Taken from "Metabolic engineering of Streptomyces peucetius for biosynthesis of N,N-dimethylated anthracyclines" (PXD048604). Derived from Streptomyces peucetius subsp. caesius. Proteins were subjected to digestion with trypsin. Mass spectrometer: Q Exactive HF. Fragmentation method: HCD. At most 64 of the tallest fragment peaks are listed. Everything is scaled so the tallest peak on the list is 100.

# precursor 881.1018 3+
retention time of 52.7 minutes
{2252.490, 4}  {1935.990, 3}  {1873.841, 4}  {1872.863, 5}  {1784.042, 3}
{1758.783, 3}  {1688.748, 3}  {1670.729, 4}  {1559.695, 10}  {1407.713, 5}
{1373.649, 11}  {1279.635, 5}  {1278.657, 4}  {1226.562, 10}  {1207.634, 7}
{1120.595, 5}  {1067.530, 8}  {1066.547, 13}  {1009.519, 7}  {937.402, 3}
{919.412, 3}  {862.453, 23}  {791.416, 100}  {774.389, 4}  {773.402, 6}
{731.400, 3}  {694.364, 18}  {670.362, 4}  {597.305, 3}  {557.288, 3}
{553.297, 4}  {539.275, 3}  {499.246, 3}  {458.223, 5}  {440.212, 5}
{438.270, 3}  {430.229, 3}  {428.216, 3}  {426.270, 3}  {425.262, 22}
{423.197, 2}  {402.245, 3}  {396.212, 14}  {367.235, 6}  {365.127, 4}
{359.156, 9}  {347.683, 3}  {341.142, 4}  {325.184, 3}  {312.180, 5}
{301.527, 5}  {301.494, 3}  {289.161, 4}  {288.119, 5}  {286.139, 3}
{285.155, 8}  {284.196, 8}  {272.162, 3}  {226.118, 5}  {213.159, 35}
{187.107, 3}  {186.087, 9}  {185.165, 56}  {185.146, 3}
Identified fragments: 185.165 (a(2)), 186.087 (NA internal), 213.159 (b(2)), 272.162 (VAT internal), 284.196 (b(3)), 285.155 (VNA internal), 286.139 (ADV internal), 288.119 (TAD internal), 312.180 (y(2)), 347.683 (y(6)^2), 359.156 (ATAD internal), 365.127 (FC[Carbamidomethyl]G internal), 367.235 (b(4)-18), 396.212 (y(7)^2), 423.197 (GDIH internal), 425.262 (y(3)), 428.216 (DVVN internal), 438.270 (b(5)-18), 553.297 (b(6)-18), 597.305 (y(5)), 694.364 (y(6)), 773.402 (y(7)-18), 774.389 (y(7)-17), 791.416 (y(7)), 862.453 (y(8)), 1009.519 (y(9)), 1066.547 (y(10)), 1226.562 (y(11)), 1373.649 (y(12)), 1559.695 (y(14)), 1670.729 (y(15)-17), 1758.783 (y(16)), 1872.863 (y(17))
Possible peptides:
1) LVATADVVNAQGEFC[Carbamidomethyl]GFAPPGDIHR 0.99
PTMs: carbamidomethylation on C15
Formula: C116H177N33O36S
Intensity explained: 77%
Cleavages seen: 15 of 24
Source protein: Cysteine dioxygenase family protein (OGH68_32120, A0ABY6IIX1)
Protein positions: 133-157
Organism: Streptomyces peucetius
Observed mass: 2640.284 Da
Order not shown by the fragments: L1-V2, T4-V8, A10-Q11, G12-E13, G21-D22, H24-R25